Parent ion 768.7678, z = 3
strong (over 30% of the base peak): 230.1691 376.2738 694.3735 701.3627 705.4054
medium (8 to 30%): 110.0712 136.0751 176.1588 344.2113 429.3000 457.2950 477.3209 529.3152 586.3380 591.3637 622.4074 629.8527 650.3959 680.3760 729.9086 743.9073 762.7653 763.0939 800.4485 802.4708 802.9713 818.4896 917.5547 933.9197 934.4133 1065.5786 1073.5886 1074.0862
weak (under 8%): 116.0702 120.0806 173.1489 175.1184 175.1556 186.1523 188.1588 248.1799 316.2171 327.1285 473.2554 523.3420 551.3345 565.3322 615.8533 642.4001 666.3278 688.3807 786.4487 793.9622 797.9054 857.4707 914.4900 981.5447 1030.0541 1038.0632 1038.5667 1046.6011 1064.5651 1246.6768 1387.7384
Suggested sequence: (+229.16)-NIEDK(+229.16)AEEVINNTK(+229.16)
Probability correct: 99%
Other contenders: n/a
Mods: a TMT 6/10/11-plex tag on the N-terminus, a TMT 6/10/11-plex tag on K5 and a TMT 6/10/11-plex tag on K14 | Elemental formula: C91[13C]12H173N22[15N]3O33 | Calculated mass: 2303.2941 Da | Mass error: -5.4 ppm | Intensity explained: 66% | Backbone bonds with an ion: 13 of 13 | Protein match: Structural maintenance of chromosomes protein 4 (Smc4, Q8CG47) | Location: 962-975 | Order not fixed by the main ion series: none
Peak labels: [(376.2738, "y1+"), (477.3209, "y2+"), (591.3637, "y3+"), (705.4054, "y4+"), (818.4896, "y5+"), (917.5547, "y6+"), (1046.6011, "y7+"), (1246.6768, "y9+"), (802.4708, "y10++"), (344.2113, "b1+"), (457.2950, "b2+"), (586.3380, "b3+"), (701.3627, "b4+"), (565.3322, "b6++"), (629.8527, "b7++"), (1387.7384, "b8+"), (694.3735, "b8++"), (743.9073, "b9++"), (800.4485, "b10++"), (857.4707, "b11++"), (914.4900, "b12++"), (688.3807, "y4-NH3+"), (793.9622, "y10-NH3++"), (316.2171, "a1+"), (429.3000, "a2+"), (762.7653, "p-H2O+++"), (763.0939, "p-NH3+++"), (230.1691, "cleaved tag"), (802.9713, "y10++ M+1")]

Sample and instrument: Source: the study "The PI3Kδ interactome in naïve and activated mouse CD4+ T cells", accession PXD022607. The specimen is from Mus musculus. Proteins were digested with trypsin. Instrument: Q Exactive Plus, HCD.